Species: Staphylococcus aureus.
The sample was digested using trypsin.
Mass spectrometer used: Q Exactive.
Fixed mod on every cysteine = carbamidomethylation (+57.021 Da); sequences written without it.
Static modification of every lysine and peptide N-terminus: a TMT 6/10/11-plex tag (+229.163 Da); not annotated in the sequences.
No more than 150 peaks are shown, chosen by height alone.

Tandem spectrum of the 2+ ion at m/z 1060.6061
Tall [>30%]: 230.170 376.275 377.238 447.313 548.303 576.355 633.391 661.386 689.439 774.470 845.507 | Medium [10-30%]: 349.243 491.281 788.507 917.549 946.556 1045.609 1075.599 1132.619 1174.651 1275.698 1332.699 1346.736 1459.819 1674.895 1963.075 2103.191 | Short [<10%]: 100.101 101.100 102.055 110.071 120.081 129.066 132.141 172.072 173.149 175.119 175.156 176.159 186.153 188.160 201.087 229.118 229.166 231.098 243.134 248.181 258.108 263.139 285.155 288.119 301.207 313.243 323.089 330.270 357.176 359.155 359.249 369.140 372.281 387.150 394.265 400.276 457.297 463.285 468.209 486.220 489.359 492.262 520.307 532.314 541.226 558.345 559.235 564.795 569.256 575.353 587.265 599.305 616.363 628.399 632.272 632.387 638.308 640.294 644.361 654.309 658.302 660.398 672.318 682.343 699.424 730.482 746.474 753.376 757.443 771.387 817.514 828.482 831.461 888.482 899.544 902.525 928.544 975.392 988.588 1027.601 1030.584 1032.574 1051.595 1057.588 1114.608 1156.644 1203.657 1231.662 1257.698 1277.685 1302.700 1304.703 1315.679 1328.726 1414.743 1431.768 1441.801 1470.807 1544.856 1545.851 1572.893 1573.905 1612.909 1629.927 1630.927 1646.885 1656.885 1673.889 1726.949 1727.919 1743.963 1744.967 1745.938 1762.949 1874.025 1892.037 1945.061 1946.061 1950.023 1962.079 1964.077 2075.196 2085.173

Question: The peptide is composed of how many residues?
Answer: The peptide has 16 residues.

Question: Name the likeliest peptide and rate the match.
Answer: FNGILATEGAEVLEAK (confidence 99%)

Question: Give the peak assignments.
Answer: 376.275 (y1), 447.313 (y2), 576.355 (y3), 689.439 (y4), 788.507 (y5), 917.549 (y6), 988.588 (y7), 1045.609 (y8), 1174.651 (y9), 1275.698 (y10), 1346.736 (y11), 1459.819 (y12), 1572.893 (y13), 1629.927 (y14), 1743.963 (y15), 377.238 (b1), 491.281 (b2), 548.303 (b3), 661.386 (b4), 774.470 (b5), 845.507 (b6), 946.556 (b7), 1075.599 (b8), 1132.619 (b9), 1203.657 (b10), 1332.699 (b11), 1431.768 (b12), 1544.856 (b13), 1673.889 (b14), 359.249 (y1-NH3), 558.345 (y3-H2O), 899.544 (y6-H2O), 1027.601 (y8-H2O), 1156.644 (y9-H2O), 1257.698 (y10-H2O), 1328.726 (y11-H2O), 1441.801 (y12-H2O), 1612.909 (y14-NH3), 644.361 (b4-NH3), 757.443 (b5-NH3), 828.482 (b6-NH3), 928.544 (b7-H2O), 1057.588 (b8-H2O), 1114.608 (b9-H2O), 1315.679 (b11-NH3), 1414.743 (b12-NH3), 1727.919 (b15-NH3), 349.243 (a1), 463.285 (a2), 520.307 (a3), 633.391 (a4), 746.474 (a5), 817.514 (a6), 1304.703 (a11), 1051.595 (parent-H2O^2), 129.066 (internal GA), 172.072 (internal NG), 201.087 (internal AE), 229.118 (internal EV), 231.098 (internal TE), 243.134 (internal LE), 258.108 (internal EGA), 285.155 (internal NGI), 288.119 (internal TEG), 357.176 (internal GAEV), 359.155 (internal ATEG), 387.150 (internal EGAE), 102.055 (imm E), 120.081 (imm F), 230.170 (cleaved tag)

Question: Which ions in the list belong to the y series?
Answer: y1, y2, y3, y4, y5, y6, y7, y8, y9, y10, y11, y12, y13, y14 and y15.

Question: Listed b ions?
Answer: b1, b2, b3, b4, b5, b6, b7, b8, b9, b10, b11, b12, b13 and b14.

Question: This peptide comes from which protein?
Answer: Small ribosomal subunit protein bS6 (rpsF, P66595), residues 26 to 41.

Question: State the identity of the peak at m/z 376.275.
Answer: m/z 376.275 is y1: the last residue (K), charge 1+.